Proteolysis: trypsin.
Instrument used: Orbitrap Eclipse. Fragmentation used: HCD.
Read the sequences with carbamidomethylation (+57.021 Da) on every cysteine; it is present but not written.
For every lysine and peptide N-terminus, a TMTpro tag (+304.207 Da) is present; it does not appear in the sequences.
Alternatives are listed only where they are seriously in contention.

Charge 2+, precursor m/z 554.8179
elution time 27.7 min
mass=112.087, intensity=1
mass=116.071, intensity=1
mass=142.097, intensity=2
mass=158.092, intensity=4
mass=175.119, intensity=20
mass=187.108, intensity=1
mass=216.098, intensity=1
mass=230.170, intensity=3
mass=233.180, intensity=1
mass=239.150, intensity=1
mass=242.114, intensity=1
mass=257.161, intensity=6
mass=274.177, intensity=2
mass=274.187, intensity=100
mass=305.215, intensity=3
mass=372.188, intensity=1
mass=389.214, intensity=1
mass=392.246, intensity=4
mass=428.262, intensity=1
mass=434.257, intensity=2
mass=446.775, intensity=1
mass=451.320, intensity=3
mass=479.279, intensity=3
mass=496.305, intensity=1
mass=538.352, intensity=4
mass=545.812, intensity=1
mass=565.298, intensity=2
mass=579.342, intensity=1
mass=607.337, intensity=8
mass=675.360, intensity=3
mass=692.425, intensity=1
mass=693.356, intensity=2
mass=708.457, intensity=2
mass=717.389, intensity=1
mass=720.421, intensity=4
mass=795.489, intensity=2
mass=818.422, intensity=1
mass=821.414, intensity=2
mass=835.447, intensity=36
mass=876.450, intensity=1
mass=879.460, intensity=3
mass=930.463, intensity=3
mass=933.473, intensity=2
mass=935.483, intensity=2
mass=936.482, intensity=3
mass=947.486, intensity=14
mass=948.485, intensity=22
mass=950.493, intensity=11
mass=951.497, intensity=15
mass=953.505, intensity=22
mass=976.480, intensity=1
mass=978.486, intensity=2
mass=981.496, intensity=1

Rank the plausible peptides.
SSQLDVR - near certain, 99%

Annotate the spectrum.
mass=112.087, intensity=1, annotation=immonium R-NH3
mass=116.071, intensity=1, annotation=n/a
mass=142.097, intensity=2, annotation=n/a
mass=158.092, intensity=4, annotation=y1-NH3
mass=175.119, intensity=20, annotation=y1
mass=187.108, intensity=1, annotation=n/a
mass=216.098, intensity=1, annotation=internal SQ
mass=230.170, intensity=3, annotation=n/a
mass=233.180, intensity=1, annotation=n/a
mass=239.150, intensity=1, annotation=n/a
mass=242.114, intensity=1, annotation=n/a
mass=257.161, intensity=6, annotation=y2-NH3
mass=274.177, intensity=2, annotation=n/a
mass=274.187, intensity=100, annotation=y2
mass=305.215, intensity=3, annotation=cleaved tag
mass=372.188, intensity=1, annotation=y3-NH3
mass=389.214, intensity=1, annotation=y3
mass=392.246, intensity=4, annotation=b1
mass=428.262, intensity=1, annotation=n/a
mass=434.257, intensity=2, annotation=n/a
mass=446.775, intensity=1, annotation=n/a
mass=451.320, intensity=3, annotation=n/a
mass=479.279, intensity=3, annotation=b2
mass=496.305, intensity=1, annotation=n/a
mass=538.352, intensity=4, annotation=n/a
mass=545.812, intensity=1, annotation=parent-H2O 2+
mass=565.298, intensity=2, annotation=n/a
mass=579.342, intensity=1, annotation=a3
mass=607.337, intensity=8, annotation=b3
mass=675.360, intensity=3, annotation=n/a
mass=692.425, intensity=1, annotation=a4
mass=693.356, intensity=2, annotation=n/a
mass=708.457, intensity=2, annotation=n/a
mass=717.389, intensity=1, annotation=y6
mass=720.421, intensity=4, annotation=b4
mass=795.489, intensity=2, annotation=n/a
mass=818.422, intensity=1, annotation=b5-NH3
mass=821.414, intensity=2, annotation=n/a
mass=835.447, intensity=36, annotation=b5
mass=876.450, intensity=1, annotation=n/a
mass=879.460, intensity=3, annotation=n/a
mass=930.463, intensity=3, annotation=n/a
mass=933.473, intensity=2, annotation=n/a
mass=935.483, intensity=2, annotation=n/a
mass=936.482, intensity=3, annotation=n/a
mass=947.486, intensity=14, annotation=n/a
mass=948.485, intensity=22, annotation=n/a
mass=950.493, intensity=11, annotation=n/a
mass=951.497, intensity=15, annotation=n/a
mass=953.505, intensity=22, annotation=n/a
mass=976.480, intensity=1, annotation=n/a
mass=978.486, intensity=2, annotation=n/a
mass=981.496, intensity=1, annotation=n/a

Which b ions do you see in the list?
b1, b2, b3, b4 and b5.

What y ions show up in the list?
y1, y2, y3 and y6.

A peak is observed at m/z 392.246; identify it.
What appears at m/z 392.246 is b1, namely the first residue (S), charge 1+.